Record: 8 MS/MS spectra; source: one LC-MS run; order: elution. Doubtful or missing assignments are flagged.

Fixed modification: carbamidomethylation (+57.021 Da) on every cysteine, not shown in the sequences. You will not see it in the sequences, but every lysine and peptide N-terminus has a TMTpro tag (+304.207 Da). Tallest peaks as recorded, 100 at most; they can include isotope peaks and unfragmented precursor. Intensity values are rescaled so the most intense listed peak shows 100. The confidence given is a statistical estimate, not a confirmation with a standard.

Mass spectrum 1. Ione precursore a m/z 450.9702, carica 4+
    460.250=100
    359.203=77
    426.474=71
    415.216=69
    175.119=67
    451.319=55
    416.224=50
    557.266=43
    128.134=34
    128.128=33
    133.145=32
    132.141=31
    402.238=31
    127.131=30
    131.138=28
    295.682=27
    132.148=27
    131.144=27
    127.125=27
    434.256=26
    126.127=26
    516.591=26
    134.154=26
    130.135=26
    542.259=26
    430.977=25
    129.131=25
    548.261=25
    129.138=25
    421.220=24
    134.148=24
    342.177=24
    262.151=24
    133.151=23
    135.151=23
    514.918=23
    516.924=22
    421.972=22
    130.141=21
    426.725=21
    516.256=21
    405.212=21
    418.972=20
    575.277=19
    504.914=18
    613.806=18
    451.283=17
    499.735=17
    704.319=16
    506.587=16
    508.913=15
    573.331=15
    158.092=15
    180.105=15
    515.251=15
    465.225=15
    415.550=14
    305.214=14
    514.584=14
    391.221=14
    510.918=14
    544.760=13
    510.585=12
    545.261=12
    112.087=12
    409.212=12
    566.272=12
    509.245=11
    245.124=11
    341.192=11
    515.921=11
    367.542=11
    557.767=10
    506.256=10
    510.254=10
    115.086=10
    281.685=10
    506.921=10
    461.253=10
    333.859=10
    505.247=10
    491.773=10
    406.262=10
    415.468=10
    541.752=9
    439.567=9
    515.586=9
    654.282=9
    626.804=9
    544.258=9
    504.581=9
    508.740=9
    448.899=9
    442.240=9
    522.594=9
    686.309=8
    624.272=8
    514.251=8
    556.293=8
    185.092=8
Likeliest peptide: ERPSS[Phospho]REDTPSR (confidence 0.65) / ERPS[Phospho]SREDTPSR (confidence 0.30)
The fragments leave the site open.
From protein: Tight junction protein 2 (TJP2, Q9UDY2) | Protein's organism: Homo sapiens
Peak labels, taking the likeliest candidate: imm(R-NH3) 112.087, reporter ion 126.127, reporter ion 127.125, reporter ion 127.131, reporter ion 128.128, reporter ion 128.134, reporter ion 129.131, reporter ion 129.138, reporter ion 130.135, reporter ion 130.141, reporter ion 131.138, reporter ion 131.144, reporter ion 132.141, reporter ion 132.148, reporter ion 133.145, reporter ion 133.151, reporter ion 134.148, reporter ion 134.154, reporter ion 135.151, y1-NH3+ 158.092, y1+ 175.119, y3++ 180.105, int(PS) 185.092, y2-NH3+ 245.124, y2+ 262.151, b2++ 295.682, whole tag 305.214, y3-H2O+ 341.192, y3-NH3+ 342.177, y3+ 359.203, a1+ 406.262, prec-H3PO4++++ 426.474, prec-H3PO4++++ isotope 426.725, b1+ 434.256, y4-H2O+ 442.240, y4+ 460.250, y4+ isotope 461.253, y8-H3PO4++ 465.225, y9-H3PO4++ 508.740, y9-H3PO4++ isotope 509.245, y5-H2O+ 557.266, b2-NH3+ 573.331, y5+ 575.277, y6-H2O+ 686.309, y6+ 704.319

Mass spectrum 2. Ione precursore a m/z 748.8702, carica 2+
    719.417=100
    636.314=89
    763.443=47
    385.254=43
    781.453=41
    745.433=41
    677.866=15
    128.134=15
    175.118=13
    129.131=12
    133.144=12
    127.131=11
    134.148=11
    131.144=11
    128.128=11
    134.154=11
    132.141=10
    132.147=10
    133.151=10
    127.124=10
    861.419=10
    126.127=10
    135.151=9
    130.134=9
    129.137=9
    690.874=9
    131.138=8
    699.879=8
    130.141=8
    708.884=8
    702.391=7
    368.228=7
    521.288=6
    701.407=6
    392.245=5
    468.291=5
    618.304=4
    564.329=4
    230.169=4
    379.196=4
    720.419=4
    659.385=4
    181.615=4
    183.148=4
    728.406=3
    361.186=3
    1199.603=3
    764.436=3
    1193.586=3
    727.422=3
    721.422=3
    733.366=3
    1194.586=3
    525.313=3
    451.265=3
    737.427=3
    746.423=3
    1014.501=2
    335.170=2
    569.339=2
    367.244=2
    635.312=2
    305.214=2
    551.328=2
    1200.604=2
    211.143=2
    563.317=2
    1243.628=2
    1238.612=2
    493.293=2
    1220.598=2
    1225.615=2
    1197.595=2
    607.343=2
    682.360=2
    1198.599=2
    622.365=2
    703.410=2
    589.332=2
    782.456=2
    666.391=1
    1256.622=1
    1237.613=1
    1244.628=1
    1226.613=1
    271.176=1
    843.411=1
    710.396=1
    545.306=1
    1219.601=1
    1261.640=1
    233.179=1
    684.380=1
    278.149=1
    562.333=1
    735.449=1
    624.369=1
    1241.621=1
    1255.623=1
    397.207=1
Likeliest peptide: SEDPPTT[Phospho]PIR (confidence 0.95)
Modifications: phosphorylation on T7 | Chemical formula: C55[13C]7H103N14[15N]2O24P | Calculated mass: 1495.7244 Da | Bonds covered: 6 of 9 | From protein: TP53-binding protein 1 (TP53BP1, Q12888) | Protein's organism: Homo sapiens | Order taken from the database: P5-T7, P8-I9
Peak labels: reporter ion 126.127, reporter ion 127.124, reporter ion 127.131, reporter ion 128.128, reporter ion 128.134, reporter ion 129.131, reporter ion 129.137, reporter ion 130.134, reporter ion 130.141, reporter ion 131.138, reporter ion 131.144, reporter ion 132.141, reporter ion 132.147, reporter ion 133.144, reporter ion 133.151, reporter ion 134.148, reporter ion 134.154, reporter ion 135.151, y1+ 175.118, int(PI-CO) 183.148, int(PI) 211.143, y2-NH3+ 271.176, whole tag 305.214, y3-H2O+ 367.244, y3-NH3+ 368.228, y3+ 385.254, b1+ 392.245, y4-H3PO4+ 468.291, a2+ 493.293, b2+ 521.288, y5-H3PO4+ 569.339, b3-H2O+ 618.304, b3+ 636.314, y6-H3PO4+ 666.391, prec-H3PO4++ 699.879, b4+ 733.366, y7-H3PO4+ 763.443, y7-H2O+ 843.411, y7+ 861.419, b7-H3PO4+ 1014.501

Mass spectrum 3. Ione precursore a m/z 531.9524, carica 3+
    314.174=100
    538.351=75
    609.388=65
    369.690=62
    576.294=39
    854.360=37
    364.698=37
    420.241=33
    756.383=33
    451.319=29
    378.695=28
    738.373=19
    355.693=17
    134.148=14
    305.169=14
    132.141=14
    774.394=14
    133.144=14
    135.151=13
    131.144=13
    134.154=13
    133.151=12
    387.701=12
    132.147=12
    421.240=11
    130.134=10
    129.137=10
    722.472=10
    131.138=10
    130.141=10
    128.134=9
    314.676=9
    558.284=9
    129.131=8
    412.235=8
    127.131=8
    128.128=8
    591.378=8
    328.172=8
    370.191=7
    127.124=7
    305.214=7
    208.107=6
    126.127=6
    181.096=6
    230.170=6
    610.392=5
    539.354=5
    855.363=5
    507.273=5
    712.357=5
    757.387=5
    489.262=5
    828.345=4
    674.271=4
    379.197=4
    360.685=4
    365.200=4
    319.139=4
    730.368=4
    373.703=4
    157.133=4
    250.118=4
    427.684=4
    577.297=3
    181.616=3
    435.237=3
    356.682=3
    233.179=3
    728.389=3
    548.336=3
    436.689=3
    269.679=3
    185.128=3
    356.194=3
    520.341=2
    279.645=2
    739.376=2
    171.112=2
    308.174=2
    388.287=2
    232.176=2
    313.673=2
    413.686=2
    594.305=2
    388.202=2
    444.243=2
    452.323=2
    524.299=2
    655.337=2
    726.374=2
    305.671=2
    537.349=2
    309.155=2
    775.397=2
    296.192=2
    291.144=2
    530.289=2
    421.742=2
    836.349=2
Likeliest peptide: DSS[Phospho]PTLASK (confidence 0.98)
Modifications: phosphorylation on S3 | Chemical formula: C53[13C]14H115N12[15N]4O25P | Calculated mass: 1592.8308 Da | Bonds covered: 7 of 8 | From protein: Signal-induced proliferation-associated 1-like protein 1 (SIPA1L1, O43166) | Protein's organism: Homo sapiens | Order taken from the database: P4-T5
Peak labels: reporter ion 126.127, reporter ion 127.124, reporter ion 127.131, reporter ion 128.128, reporter ion 128.134, reporter ion 129.131, reporter ion 129.137, reporter ion 130.134, reporter ion 130.141, reporter ion 131.138, reporter ion 131.144, reporter ion 132.141, reporter ion 132.147, reporter ion 133.144, reporter ion 133.151, reporter ion 134.148, reporter ion 134.154, reporter ion 135.151, int(LA-CO) 157.133, int(LA) 185.128, y2++ 269.679, y3-H2O++ 296.192, whole tag 305.214, b1+ 420.241, b1+ isotope 421.240, y1+ 451.319, y1+ isotope 452.323, b2-H2O+ 489.262, b2+ 507.273, y2-H2O+ 520.341, y2+ 538.351, y2+ isotope 539.354, b3-H3PO4+ 576.294, b3-H3PO4+ isotope 577.297, y3-H2O+ 591.378, y3+ 609.388, y3+ isotope 610.392, b3+ 674.271, y4+ 722.472, b5-H3PO4+ 774.394, b5-H3PO4+ isotope 775.397, b5-H2O+ 854.360, b5-H2O+ isotope 855.363

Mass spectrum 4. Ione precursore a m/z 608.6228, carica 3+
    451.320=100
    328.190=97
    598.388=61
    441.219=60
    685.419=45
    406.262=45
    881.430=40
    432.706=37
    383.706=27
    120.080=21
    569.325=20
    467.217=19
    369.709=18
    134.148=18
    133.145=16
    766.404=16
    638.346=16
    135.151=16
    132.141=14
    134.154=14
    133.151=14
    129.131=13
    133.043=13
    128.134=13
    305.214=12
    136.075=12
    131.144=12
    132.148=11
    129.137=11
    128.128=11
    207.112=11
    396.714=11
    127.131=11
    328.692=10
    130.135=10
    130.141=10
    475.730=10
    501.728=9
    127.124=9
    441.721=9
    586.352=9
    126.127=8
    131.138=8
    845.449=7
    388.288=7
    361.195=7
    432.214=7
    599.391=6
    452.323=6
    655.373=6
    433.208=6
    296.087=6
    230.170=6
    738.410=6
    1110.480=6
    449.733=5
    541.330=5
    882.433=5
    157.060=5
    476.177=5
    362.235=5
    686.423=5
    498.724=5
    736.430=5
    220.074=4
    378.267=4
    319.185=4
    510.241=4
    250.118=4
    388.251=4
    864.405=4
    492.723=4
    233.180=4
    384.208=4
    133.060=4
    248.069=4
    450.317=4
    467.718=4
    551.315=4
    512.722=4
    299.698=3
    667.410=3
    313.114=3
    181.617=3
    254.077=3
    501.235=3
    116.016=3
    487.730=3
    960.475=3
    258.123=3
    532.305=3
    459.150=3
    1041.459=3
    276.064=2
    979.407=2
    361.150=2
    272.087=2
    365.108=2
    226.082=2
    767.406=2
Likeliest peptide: TYS[Phospho]QDCSFK (confidence 0.99)
Modifications: phosphorylation on S3 | Chemical formula: C64[13C]14H121N14[15N]4O27PS | Calculated mass: 1822.8458 Da | Bonds covered: 7 of 8 | From protein: Protein polybromo-1 (PBRM1, Q86U86) | Protein's organism: Homo sapiens | Order taken from the database: S3-Q4
Peak labels: imm(F) 120.080, reporter ion 126.127, reporter ion 127.124, reporter ion 127.131, reporter ion 128.128, reporter ion 128.134, reporter ion 129.131, reporter ion 129.137, reporter ion 130.135, reporter ion 130.141, reporter ion 131.138, reporter ion 131.144, reporter ion 132.141, reporter ion 132.148, imm(C(cam)) 133.043, reporter ion 133.145, reporter ion 133.151, reporter ion 134.148, reporter ion 134.154, reporter ion 135.151, imm(Y) 136.075, int(CS-CO) 220.074, int(CS) 248.069, int(DC) 276.064, y2++ 299.698, whole tag 305.214, a1+ 378.267, b1+ 406.262, y1+ 451.320, y1+ isotope 452.323, a2+ 541.330, b2-H2O+ 551.315, b2+ 569.325, y2+ 598.388, y2+ isotope 599.391, b3-H3PO4+ 638.346, y3-H2O+ 667.410, y3+ 685.419, y3+ isotope 686.423, b4-H3PO4+ 766.404, b4-H3PO4+ isotope 767.406, y4+ 845.449, b5-H3PO4+ 881.430, b5-H3PO4+ isotope 882.433, y5+ 960.475, b5+ 979.407, b6-H3PO4+ 1041.459

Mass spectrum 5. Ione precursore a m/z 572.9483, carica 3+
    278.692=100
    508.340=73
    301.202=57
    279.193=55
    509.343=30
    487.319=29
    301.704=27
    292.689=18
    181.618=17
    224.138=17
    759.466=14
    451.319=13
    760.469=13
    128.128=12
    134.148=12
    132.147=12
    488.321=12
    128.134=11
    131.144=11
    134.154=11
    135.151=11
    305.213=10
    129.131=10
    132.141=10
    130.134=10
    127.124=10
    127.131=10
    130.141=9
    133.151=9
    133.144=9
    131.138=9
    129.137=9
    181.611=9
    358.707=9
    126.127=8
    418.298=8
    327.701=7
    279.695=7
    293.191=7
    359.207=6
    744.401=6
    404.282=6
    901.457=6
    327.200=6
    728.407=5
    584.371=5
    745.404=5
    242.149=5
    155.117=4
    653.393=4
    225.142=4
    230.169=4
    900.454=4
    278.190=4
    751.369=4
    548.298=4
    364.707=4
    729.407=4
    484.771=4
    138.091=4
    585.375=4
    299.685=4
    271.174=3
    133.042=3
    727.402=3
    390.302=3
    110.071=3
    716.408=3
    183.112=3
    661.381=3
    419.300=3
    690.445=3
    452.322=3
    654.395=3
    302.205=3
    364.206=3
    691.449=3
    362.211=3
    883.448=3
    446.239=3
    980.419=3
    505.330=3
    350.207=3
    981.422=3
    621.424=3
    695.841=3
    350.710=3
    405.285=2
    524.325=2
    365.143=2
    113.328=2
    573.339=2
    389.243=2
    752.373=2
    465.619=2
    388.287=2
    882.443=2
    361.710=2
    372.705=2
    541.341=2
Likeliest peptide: LS[Phospho]PCSS[Phospho]IGK (confidence 0.75) / LS[Phospho]PCS[Phospho]SIGK (confidence 0.25)
The fragments leave the site open.
From protein: Rap guanine nucleotide exchange factor 1 (RAPGEF1, Q13905) | Protein's organism: Homo sapiens
Peak labels, taking the likeliest candidate: reporter ion 126.127, reporter ion 127.124, reporter ion 127.131, reporter ion 128.128, reporter ion 128.134, reporter ion 129.131, reporter ion 129.137, reporter ion 130.134, reporter ion 130.141, reporter ion 131.138, reporter ion 131.144, reporter ion 132.141, reporter ion 132.147, imm(C(cam)) 133.042, reporter ion 133.144, reporter ion 133.151, reporter ion 134.148, reporter ion 134.154, reporter ion 135.151, whole tag 305.213, y5-H3PO4++ 389.243, a1+ 390.302, b1+ 418.298, b1+ isotope 419.300, y1+ 451.319, y1+ isotope 452.322, b2-H3PO4+ 487.319, b2-H3PO4+ isotope 488.321, y2+ 508.340, y2+ isotope 509.343, b3-H3PO4+ 584.371, b3-H3PO4+ isotope 585.375, y3+ 621.424, y4-H3PO4+ 690.445, b4-H3PO4+ 744.401, b4-H3PO4+ isotope 745.404

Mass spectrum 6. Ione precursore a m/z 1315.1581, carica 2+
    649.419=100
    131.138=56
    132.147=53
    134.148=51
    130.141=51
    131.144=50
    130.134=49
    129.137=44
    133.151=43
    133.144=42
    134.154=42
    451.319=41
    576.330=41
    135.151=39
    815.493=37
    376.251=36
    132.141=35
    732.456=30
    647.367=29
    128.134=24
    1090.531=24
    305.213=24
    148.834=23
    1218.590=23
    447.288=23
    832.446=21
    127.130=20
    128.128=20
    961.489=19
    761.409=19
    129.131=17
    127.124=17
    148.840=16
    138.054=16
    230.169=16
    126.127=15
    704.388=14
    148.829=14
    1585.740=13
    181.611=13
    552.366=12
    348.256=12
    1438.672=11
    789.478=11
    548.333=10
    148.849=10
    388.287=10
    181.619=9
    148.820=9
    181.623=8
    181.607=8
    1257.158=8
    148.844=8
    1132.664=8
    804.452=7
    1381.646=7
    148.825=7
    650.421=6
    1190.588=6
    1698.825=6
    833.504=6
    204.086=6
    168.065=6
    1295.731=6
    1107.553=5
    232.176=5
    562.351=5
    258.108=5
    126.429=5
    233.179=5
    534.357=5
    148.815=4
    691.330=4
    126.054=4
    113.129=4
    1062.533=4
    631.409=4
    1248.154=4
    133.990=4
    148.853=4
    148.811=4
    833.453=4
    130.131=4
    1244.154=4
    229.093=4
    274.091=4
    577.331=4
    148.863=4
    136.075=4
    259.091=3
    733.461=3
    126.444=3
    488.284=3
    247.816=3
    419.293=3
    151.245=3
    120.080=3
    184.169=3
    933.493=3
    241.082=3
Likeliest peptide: AAEAGGAEEQYGFLTT[Phospho]PTK (confidence 0.85) / AAEAGGAEEQYGFLT[Phospho]TPTK (confidence 0.15)
The fragments leave the site open.
Modifications: phosphorylation on T16 | Chemical formula: C101[13C]14H180N23[15N]4O40P | Calculated mass: 2628.2970 Da | Bonds covered: 17 of 18 | From protein: Microtubule-associated protein 1B (MAP1B, P46821) | Protein's organism: Homo sapiens | Order taken from the database: T15-T16
Peak labels, taking the likeliest candidate: imm(F) 120.080, reporter ion 126.127, reporter ion 127.124, reporter ion 127.130, reporter ion 128.128, reporter ion 128.134, reporter ion 129.131, reporter ion 129.137, reporter ion 130.131, reporter ion 130.134, reporter ion 130.141, reporter ion 131.138, reporter ion 131.144, reporter ion 132.141, reporter ion 132.147, reporter ion 133.144, reporter ion 133.151, reporter ion 134.148, reporter ion 134.154, reporter ion 135.151, imm(Y) 136.075, int(EE-H2O) 241.082, int(EQ) 258.108, int(EE) 259.091, whole tag 305.213, a1+ 348.256, b1+ 376.251, a2+ 419.293, b2+ 447.288, y1+ 451.319, y2-H2O+ 534.357, a3+ 548.333, y2+ 552.366, b3+ 576.330, b3+ isotope 577.331, y3-H2O+ 631.409, b4+ 647.367, y3+ 649.419, y3+ isotope 650.421, b5+ 704.388, y4-H3PO4+ 732.456, y4-H3PO4+ isotope 733.461, b6+ 761.409, a7+ 804.452, b7+ 832.446, b7+ isotope 833.453, y5-H3PO4+ 833.504, a8+ 933.493, b8+ 961.489, a9+ 1062.533, b9+ 1090.531, a10+ 1190.588, b10+ 1218.590, b11+ 1381.646, b12+ 1438.672, b13+ 1585.740, b14+ 1698.825

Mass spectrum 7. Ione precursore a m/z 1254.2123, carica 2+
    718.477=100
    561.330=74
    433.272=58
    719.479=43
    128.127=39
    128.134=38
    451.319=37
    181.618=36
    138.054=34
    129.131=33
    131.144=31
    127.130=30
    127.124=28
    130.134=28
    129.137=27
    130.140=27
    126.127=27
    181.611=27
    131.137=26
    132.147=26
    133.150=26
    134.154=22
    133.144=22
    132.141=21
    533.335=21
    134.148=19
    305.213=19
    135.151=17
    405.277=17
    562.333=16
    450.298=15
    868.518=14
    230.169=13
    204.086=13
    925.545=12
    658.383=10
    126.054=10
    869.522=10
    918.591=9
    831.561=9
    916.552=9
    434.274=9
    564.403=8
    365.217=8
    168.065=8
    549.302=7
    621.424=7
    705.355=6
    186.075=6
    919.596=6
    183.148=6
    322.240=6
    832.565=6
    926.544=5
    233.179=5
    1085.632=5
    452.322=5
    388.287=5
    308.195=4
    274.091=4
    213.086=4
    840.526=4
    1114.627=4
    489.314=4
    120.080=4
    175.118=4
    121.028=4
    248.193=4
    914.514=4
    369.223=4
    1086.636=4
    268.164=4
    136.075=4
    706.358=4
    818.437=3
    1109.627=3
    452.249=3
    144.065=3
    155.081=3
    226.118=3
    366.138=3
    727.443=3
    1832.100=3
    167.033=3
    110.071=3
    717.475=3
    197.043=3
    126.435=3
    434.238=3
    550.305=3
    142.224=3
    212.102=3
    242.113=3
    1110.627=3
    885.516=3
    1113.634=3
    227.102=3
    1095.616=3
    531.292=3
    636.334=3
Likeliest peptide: QQPPLGPSS[Phospho]SLLSLPGLK (confidence 0.50) / QQPPLGPSSS[Phospho]LLSLPGLK (confidence 0.45)
The fragments leave the site open.
From protein: TBC1 domain family member 10B (TBC1D10B, Q4KMP7) | Protein's organism: Homo sapiens
Peak labels, taking the likeliest candidate: reporter ion 126.127, reporter ion 127.124, reporter ion 127.130, reporter ion 128.127, reporter ion 128.134, reporter ion 129.131, reporter ion 129.137, reporter ion 130.134, reporter ion 130.140, reporter ion 131.137, reporter ion 131.144, reporter ion 132.141, reporter ion 132.147, reporter ion 133.144, reporter ion 133.150, reporter ion 134.148, reporter ion 134.154, reporter ion 135.151, int(GP) 155.081, int(QP) 226.118, int(GPS) 242.113, int(PLG) 268.164, whole tag 305.213, int(PPL) 308.195, int(PPLG) 365.217, a1+ 405.277, b1+ 433.272, b1+ isotope 434.274, y1+ 451.319, int(PLGPS) 452.249, y1+ isotope 452.322, a2+ 533.335, int(PPLGPS) 549.302, int(PPLGPS) isotope 550.305, b2+ 561.330, b2+ isotope 562.333, y2+ 564.403, y3+ 621.424, b3+ 658.383, y4+ 718.477, y4+ isotope 719.479, y5+ 831.561, y5+ isotope 832.565, a5+ 840.526, b5+ 868.518, b5+ isotope 869.522, y6+ 918.591, y6+ isotope 919.596, b6+ 925.545, b6+ isotope 926.544, b8+ 1109.627, b8+ isotope 1110.627

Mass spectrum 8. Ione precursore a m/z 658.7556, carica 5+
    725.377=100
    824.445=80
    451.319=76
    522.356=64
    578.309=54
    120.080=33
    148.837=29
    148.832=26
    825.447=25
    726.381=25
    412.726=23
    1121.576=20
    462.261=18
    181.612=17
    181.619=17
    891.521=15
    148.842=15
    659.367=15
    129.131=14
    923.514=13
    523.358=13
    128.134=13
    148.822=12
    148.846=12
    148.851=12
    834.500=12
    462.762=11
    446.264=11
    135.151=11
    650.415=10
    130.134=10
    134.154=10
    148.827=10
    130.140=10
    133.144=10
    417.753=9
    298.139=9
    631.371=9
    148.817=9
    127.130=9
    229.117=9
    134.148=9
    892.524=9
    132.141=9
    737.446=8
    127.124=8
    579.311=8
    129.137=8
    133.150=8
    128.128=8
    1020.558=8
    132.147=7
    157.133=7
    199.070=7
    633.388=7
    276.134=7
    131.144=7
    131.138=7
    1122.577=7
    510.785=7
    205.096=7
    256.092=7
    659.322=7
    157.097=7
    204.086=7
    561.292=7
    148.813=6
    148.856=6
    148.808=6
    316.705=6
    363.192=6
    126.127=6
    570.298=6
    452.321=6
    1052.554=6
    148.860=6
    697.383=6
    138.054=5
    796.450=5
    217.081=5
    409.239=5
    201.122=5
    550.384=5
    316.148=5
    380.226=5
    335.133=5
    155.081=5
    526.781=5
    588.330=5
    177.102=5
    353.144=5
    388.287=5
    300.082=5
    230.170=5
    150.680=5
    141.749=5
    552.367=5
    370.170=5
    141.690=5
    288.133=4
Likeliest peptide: SADFVVESIGSEVGSLGFAIEGPSQAK (confidence 0.90)
Modifications: only the fixed ones | Chemical formula: C134[13C]14H235N31[15N]4O48 | Calculated mass: 3288.7375 Da | Bonds covered: 12 of 26 | From protein: Filamin-B (FLNB, O75369) | Protein's organism: Homo sapiens | Order taken from the database: S1-D3, S8-I20
Peak labels: imm(F) 120.080, reporter ion 126.127, reporter ion 127.124, reporter ion 127.130, reporter ion 128.128, reporter ion 128.134, reporter ion 129.131, reporter ion 129.137, reporter ion 130.134, reporter ion 130.140, reporter ion 131.138, reporter ion 131.144, reporter ion 132.141, reporter ion 132.147, reporter ion 133.144, reporter ion 133.150, reporter ion 134.148, reporter ion 134.154, reporter ion 135.151, int(GP) 155.081, int(VG) 157.097, int(GF-CO) 177.102, int(ES-H2O) 199.070, int(SI) 201.122, int(GF) 205.096, int(ES) 217.081, int(VE) 229.117, int(GFA) 276.134, int(VES-H2O) 298.139, int(VES) 316.148, int(GPSQ) 370.170, y5-NH3++ 409.239, y5++ 417.753, y6++ 446.264, y1+ 451.319, y1+ isotope 452.321, y7++ 510.785, y2+ 522.356, y2+ isotope 523.358, b3+ 578.309, b3+ isotope 579.311, y3-NH3+ 633.388, y3+ 650.415, a4+ 697.383, b4+ 725.377, b4+ isotope 726.381, y4+ 737.446, a5+ 796.450, b5+ 824.445, b5+ isotope 825.447, y5+ 834.500, y6+ 891.521, y6+ isotope 892.524, b6+ 923.514, y7+ 1020.558, b7+ 1052.554, b8-H2O+ 1121.576, b8-H2O+ isotope 1122.577

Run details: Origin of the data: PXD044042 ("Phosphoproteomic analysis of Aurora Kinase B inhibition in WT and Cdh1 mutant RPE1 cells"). The material is from Homo sapiens. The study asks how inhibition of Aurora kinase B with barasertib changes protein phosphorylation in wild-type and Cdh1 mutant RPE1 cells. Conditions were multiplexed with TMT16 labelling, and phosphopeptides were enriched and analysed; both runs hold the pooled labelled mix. Sample details: strain: RPE1; material: cells; tmt mix: wild type and Cdh1 mutant, barasertib and untreated. Digest: trypsin. Run on Orbitrap Eclipse, fragmented with HCD.